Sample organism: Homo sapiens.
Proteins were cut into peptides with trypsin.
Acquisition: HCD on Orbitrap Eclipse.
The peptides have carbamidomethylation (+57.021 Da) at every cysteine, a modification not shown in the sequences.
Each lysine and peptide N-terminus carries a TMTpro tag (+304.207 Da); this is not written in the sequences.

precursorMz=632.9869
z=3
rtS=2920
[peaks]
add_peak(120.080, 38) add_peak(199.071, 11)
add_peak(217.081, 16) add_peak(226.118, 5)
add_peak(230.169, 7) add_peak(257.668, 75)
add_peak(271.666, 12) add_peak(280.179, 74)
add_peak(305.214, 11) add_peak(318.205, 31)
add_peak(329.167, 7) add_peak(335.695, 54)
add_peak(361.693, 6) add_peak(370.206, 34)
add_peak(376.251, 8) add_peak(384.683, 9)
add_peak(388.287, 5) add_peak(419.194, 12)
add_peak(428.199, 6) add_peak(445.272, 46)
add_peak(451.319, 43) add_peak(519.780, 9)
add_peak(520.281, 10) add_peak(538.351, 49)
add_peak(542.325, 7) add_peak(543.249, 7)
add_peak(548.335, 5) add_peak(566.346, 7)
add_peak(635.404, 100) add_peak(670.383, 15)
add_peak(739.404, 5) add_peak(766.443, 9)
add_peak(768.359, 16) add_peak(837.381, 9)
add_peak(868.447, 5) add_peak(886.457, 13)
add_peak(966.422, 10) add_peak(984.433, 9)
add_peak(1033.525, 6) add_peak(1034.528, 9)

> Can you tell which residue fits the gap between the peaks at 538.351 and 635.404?
A difference of 97.053 is observed; it matches proline (P), residue mass 97.053.

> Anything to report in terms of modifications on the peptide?
Yes, the peptide has phosphorylation on S2.

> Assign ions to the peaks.
451.319,y1
538.351,y2
635.404,y3
318.205,y3^2+
766.443,y4
376.251,b1
543.249,b2
768.359,b4
984.433,b6
445.272,b2-H3PO4
542.325,b3-H3PO4
670.383,b4-H3PO4
837.381,b5-H2O
886.457,b6-H3PO4
966.422,b6-H2O
1033.525,b7-H3PO4
199.071,internal SE-H2O
217.081,internal SE
226.118,internal PQ
120.080,F immonium
305.214,intact tag

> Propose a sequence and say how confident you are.
AS[Phospho]PQSEFMPSK (almost certain, 99%)

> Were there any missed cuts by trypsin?
No.

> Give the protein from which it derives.
Anillin (ANLN, Q9NQW6), residues 791 to 801.

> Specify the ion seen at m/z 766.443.
That peak, m/z 766.443, is y4: the last 4 residues (MPSK), charge 1+.

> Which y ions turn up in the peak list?
y1, y2, y3 and y4.